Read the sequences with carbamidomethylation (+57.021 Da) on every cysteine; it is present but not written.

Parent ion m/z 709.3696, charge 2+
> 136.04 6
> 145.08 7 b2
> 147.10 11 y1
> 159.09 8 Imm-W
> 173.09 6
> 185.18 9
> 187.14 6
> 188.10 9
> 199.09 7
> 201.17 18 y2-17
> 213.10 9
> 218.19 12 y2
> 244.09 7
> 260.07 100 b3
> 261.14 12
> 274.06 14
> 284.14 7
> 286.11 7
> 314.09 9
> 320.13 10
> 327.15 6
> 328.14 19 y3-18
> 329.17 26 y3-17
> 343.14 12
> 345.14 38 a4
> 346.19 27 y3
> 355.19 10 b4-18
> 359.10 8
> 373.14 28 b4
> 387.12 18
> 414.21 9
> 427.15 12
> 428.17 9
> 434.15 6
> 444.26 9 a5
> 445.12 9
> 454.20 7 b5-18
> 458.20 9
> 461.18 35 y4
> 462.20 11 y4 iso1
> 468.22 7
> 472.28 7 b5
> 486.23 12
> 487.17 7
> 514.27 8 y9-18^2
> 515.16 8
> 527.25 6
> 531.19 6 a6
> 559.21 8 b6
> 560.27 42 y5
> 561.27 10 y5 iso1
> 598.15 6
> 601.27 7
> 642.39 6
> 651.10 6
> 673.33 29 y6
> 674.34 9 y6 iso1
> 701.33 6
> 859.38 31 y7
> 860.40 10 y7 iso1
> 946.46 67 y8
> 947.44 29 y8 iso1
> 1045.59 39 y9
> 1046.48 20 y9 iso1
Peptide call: SGDIVSWLVDQAK (confidence 0.99)
Calculated mass: 1416.7249 Da
Bonds covered: 11 of 12
Residues the ladder does not order: S1-G2

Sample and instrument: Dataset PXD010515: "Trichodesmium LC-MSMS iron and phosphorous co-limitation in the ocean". Sample: Trichodesmium erythraeum IMS101. Recorded for this sample: strain: IMS101. Protein digestion was performed with trypsin. Acquisition was done on Orbitrap Fusion. The fragment scans are low resolution (about ±0.5 m/z).